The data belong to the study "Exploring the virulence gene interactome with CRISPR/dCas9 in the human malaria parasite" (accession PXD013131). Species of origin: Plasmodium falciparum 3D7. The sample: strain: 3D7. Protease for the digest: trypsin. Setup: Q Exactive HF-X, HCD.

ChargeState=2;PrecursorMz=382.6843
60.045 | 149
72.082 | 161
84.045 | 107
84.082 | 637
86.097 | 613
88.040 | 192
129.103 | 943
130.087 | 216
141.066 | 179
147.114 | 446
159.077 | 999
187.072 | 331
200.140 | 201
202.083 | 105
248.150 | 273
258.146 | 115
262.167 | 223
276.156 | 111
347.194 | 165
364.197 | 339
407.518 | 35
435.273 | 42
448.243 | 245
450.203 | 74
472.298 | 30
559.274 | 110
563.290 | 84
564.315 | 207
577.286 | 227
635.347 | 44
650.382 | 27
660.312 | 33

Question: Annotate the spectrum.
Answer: 147.11 [y1] | 450.20 [y4] | 563.29 [y5] | 202.08 [b2] | 129.10 [y1-H2O] | 130.09 [y1-NH3] | 660.31 [y6-NH3] | 60.05 [a1] | 84.08 [K-NH3 immonium] | 86.10 [L/I immonium] | 88.04 [D immonium]

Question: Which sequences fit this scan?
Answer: SNIDGMK
Confidence: 90%

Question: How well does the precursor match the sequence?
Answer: Calc. m/z 382.6840, error +0.8 ppm.